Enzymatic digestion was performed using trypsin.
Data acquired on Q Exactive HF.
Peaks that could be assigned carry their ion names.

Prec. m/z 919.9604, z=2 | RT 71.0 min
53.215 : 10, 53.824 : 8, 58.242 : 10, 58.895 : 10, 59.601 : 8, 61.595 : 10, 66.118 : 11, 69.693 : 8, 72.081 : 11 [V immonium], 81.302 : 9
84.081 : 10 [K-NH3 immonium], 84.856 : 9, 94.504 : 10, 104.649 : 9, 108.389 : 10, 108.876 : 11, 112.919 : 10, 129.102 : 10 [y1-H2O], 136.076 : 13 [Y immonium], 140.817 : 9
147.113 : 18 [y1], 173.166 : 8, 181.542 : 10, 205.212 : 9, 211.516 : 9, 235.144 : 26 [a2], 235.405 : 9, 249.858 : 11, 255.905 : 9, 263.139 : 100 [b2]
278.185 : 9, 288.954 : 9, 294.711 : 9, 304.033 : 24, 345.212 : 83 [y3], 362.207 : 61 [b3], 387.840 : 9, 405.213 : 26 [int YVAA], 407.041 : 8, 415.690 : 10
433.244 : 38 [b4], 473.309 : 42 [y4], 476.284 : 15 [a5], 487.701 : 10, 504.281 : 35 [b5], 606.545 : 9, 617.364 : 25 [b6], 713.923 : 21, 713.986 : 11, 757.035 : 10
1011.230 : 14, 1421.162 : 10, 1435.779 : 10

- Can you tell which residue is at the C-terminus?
  Lysine, i.e. K.

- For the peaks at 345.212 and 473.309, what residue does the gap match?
  Here the gap is 128.097, a match for lysine (K) with its residue mass of 128.095.

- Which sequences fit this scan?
  1. VYVAALEFDENDKPTK, probability 99%

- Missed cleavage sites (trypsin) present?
  Zero missed sites.

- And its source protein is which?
  CENP-V/GFA domain-containing protein (CNAG_04206, J9VRS0), residues 64 to 79.

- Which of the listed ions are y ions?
  y1, y3 and y4.

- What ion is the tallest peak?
  m/z 263.139 is due to b2, that is, the first 2 residues (VY), charge 1+.